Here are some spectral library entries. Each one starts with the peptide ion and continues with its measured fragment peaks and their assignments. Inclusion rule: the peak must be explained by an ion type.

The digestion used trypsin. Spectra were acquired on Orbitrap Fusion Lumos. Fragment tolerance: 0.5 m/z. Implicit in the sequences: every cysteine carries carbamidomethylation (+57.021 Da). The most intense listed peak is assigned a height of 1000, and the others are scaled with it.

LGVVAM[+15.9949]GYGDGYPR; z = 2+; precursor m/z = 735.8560
136.1 [516] (Imm-Y);
171.2 [508] (b2);
175.2 [291] (y1);
255.2 [220] (y2-NH3);
270.2 [1000] (b3);
272.1 [398] (y2);
341.3 [447] (a4);
492.3 [658] (y4);
516.2 [201] (y9²⁺);
664.3 [499] (y6);
827.4 [238] (y7);
884.4 [975] (y8);
1031.4 [484] (y9);
1102.5 [642] (y10)
Assignment confidence: 0.99

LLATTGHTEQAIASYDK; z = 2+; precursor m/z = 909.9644
129.2 [263] (y1-H2O);
136.1 [343] (Imm-Y);
147.1 [485] (y1);
199.2 [672] (a2);
227.2 [912] (b2);
262.1 [804] (y2);
298.2 [335] (b3);
381.3 [184] (b4-H2O);
399.2 [180] (b4);
425.2 [610] (y3);
482.3 [173] (b5-H2O);
512.3 [876] (y4);
562.4 [195] (b11²⁺);
583.3 [1000] (y5);
631.8 [207] (y11²⁺);
660.3 [177] (y12²⁺);
666.5 [285] (a7);
694.4 [262] (b7);
696.5 [287] (y6);
710.8 [211] (y13²⁺);
761.4 [468] (y14²⁺);
767.4 [308] (y7);
788.0 [192] (y15-H2O²⁺);
795.4 [229] (b8);
796.8 [553] (y15²⁺);
853.4 [167] (y16²⁺);
895.5 [215] (y8);
901.1 [806] (parent-H2O²⁺);
924.5 [178] (b9);
1024.5 [308] (y9);
1123.5 [450] (b11);
1125.5 [470] (y10);
1236.6 [276] (b12);
1262.6 [206] (y11);
1319.6 [220] (y12)
Assignment confidence: 0.99

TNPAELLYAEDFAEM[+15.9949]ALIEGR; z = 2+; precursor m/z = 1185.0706
136.1 [334] (Imm-Y);
175.1 [478] (y1);
215.0 [368] (y2-NH3);
216.0 [629] (b2);
232.2 [698] (y2);
361.2 [1000] (y3);
384.2 [506] (b4);
474.2 [714] (y4);
496.3 [447] (b5-NH3);
513.4 [376] (b5);
587.4 [411] (y5);
626.3 [812] (b6);
658.5 [338] (y6);
739.3 [645] (b7)
Assignment confidence: 0.90
Lower-ranked matches: TNPAELLYAEDFAEMSLIEGR, probability 0.05

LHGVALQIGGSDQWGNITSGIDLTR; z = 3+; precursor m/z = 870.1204
159.1 [447] (Imm-W);
175.3 [248] (y1);
251.2 [214] (b2);
258.1 [166] (y2-H2O);
276.2 [164] (y2);
308.2 [163] (b3);
371.3 [226] (y3-H2O);
389.3 [251] (y3);
407.2 [206] (b4);
478.3 [181] (b5);
504.3 [176] (y4);
591.4 [242] (b6);
617.4 [249] (y5);
674.5 [282] (y6);
719.4 [335] (b7);
761.4 [473] (y7);
832.5 [296] (b8);
833.5 [183] (b8 13C);
845.5 [243] (y8-NH3);
862.5 [1000] (y8);
863.5 [302] (y8 13C);
958.5 [392] (y9-NH3);
975.6 [250] (y9);
1071.6 [292] (y10-H2O);
1146.6 [341] (y11);
1147.6 [206] (y11 13C)
Assignment confidence: 0.99